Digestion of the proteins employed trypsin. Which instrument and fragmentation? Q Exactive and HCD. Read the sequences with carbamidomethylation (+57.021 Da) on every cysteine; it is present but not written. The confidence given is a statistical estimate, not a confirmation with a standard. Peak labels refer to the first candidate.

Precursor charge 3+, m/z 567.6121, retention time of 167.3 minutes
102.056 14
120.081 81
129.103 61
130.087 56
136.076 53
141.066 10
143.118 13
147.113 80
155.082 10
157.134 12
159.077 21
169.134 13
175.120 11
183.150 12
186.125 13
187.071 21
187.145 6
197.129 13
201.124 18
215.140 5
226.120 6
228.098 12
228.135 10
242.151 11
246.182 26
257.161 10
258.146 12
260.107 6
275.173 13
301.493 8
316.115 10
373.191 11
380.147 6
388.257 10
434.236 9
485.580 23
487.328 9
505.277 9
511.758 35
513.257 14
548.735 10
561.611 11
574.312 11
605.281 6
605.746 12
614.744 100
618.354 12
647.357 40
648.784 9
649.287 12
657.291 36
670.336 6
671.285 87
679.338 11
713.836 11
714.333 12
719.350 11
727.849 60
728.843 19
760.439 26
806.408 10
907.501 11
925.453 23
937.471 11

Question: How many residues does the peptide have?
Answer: 14 residues in total.

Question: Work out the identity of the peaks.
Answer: 147.113 (y1 +K), 275.173 (y2 +Q), 388.257 (y3 +L), 487.328 (y4 +V), 647.357 (y5 +C), 760.439 (y6 +I), 907.501 (y7 +F), 187.071 (b2 +GE), 316.115 (b3 +E), 129.103 (y1-H2O), 130.087 (y1-NH3), 257.161 (y2-H2O), 258.146 (y2-NH3), 159.077 (a2), 561.611 (precursor-H2O³⁺), 373.191 (internal-ICV), 380.147 (internal-SEY), 102.056 (immonium E), 120.081 (immonium F), 136.076 (immonium Y)

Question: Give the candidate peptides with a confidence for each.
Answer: GEEVSEYFICVLQK
Posterior probability: 99%

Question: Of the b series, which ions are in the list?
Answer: b2 and b3.

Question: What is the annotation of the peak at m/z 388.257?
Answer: The signal at m/z 388.257 is annotated y3: the last 3 residues (LQK), charge 1+.

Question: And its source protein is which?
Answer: Nucleotide-binding oligomerization domain-containing protein 1 (NOD1, A0A2I4SBS7, Gallus gallus), residues 84 to 97.

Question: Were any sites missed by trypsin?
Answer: It has none.